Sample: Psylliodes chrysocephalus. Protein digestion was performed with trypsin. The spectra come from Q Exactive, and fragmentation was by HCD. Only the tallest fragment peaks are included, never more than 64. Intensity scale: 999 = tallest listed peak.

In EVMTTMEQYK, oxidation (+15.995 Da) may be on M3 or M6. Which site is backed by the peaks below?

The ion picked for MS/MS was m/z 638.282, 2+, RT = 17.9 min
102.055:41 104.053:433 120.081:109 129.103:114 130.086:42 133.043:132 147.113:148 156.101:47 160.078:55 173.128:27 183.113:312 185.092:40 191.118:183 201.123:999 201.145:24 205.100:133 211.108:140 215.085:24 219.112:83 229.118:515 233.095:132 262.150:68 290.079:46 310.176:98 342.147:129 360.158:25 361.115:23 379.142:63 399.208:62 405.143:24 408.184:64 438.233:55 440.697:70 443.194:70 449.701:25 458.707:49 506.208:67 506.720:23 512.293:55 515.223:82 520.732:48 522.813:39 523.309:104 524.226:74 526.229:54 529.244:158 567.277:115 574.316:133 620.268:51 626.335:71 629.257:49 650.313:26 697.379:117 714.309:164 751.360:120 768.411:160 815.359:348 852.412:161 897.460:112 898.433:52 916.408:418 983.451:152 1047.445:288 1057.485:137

Localization to M6 is in line with y5 at 714.309, y6 at 815.359 and y7 at 916.408; localization to M3 is not. The modified site is M6, giving EVMTTM(ox)EQYK.

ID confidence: almost certain, 99%
Matched peaks: [(102.055, "a1"), (104.053, "Imm-M"), (129.103, "y1-H2O"), (130.086, "y1-NH3"), (147.113, "y1"), (201.123, "a2"), (205.100, "internal MT-CO"), (211.108, "b2-H2O"), (215.085, "internal MT-H2O"), (229.118, "b2"), (233.095, "internal MT"), (310.176, "y2"), (342.147, "b3-H2O"), (360.158, "b3"), (405.143, "internal M(ox)EQ"), (408.184, "y6++"), (438.233, "y3"), (443.194, "b4-H2O"), (449.701, "y7-H2O++"), (458.707, "y7++"), (515.223, "y8-H2O++"), (524.226, "y8++"), (567.277, "y4"), (650.313, "y5-CH4SO"), (714.309, "y5"), (751.360, "y6-CH4SO"), (815.359, "y6"), (852.412, "y7-CH4SO"), (916.408, "y7"), (983.451, "y8-CH4SO"), (1047.445, "y8")]